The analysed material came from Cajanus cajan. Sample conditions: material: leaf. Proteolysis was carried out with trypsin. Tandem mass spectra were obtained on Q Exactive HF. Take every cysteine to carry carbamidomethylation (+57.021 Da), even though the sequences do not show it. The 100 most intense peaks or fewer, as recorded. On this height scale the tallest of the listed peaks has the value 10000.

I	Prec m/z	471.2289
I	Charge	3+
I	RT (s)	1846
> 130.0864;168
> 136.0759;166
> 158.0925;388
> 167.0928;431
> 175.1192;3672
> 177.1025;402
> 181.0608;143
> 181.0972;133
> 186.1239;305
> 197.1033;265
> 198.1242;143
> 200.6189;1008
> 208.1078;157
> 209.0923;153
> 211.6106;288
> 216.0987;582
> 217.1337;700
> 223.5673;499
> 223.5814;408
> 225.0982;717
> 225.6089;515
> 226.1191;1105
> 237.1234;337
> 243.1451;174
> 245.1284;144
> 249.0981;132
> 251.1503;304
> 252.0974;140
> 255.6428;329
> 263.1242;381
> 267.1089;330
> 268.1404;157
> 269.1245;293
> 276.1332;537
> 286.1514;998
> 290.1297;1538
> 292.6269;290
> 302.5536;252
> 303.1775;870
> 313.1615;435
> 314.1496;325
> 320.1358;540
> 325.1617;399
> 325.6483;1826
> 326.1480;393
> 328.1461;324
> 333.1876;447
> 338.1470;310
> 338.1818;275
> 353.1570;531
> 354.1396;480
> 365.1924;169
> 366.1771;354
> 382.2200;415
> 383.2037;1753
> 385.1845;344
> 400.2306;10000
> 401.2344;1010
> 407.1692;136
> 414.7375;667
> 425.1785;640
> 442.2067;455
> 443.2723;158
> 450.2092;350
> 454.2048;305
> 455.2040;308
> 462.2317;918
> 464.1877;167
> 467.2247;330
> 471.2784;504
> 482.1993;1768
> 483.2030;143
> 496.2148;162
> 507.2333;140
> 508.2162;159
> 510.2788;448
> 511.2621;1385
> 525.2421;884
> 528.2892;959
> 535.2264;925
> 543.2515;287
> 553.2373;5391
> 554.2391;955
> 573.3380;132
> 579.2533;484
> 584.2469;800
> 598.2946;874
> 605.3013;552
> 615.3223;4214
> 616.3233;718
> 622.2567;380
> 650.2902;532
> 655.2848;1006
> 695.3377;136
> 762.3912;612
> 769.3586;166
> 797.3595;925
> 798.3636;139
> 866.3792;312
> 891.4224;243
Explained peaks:
175.1192	y1
303.1775	y2
400.2306	y3
200.6189	y3 2+
528.2892	y4
615.3223	y5
762.3912	y6
216.0987	b3
353.1570	b4
482.1993	b5
553.2373	b6
650.2902	b7
325.6483	b7 2+
797.3595	b8
158.0925	y1-NH3
286.1514	y2-NH3
382.2200	y3-H2O
383.2037	y3-NH3
510.2788	y4-H2O
511.2621	y4-NH3
598.2946	y5-NH3
464.1877	b5-H2O
535.2264	b6-H2O
866.3792	b9-H2O
325.1617	a4
454.2048	a5
525.2421	a6
769.3586	a8
197.1033	SH-CO internal
198.1242	QP-CO internal
217.1337	PF-CO internal
225.0982	SH internal
226.1191	QP internal
245.1284	PF internal
249.0981	HE-H2O internal
267.1089	HE internal
320.1358	HEA-H2O internal
338.1470	HEA internal
354.1396	SHE internal
425.1785	ASHE internal
326.1480	b7 2+ isotope
401.2344	y3 isotope
483.2030	b5 isotope
554.2391	b6 isotope
616.3233	y5 isotope
798.3636	b8 isotope
Best match: GASHEAPFSQPQR
Certainty: almost certain
Alternative assignments: none found
Mods: none | Formula: C60H90N20O20 | Theoretical neutral mass: 1410.6640 Da | Share of listed intensity explained: 72% | Cleavages seen: 10 of 12 | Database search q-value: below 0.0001 | Organism: Cajanus cajan | Measured neutral mass: 1410.665 Da | Stretches of unproven order: G1-S3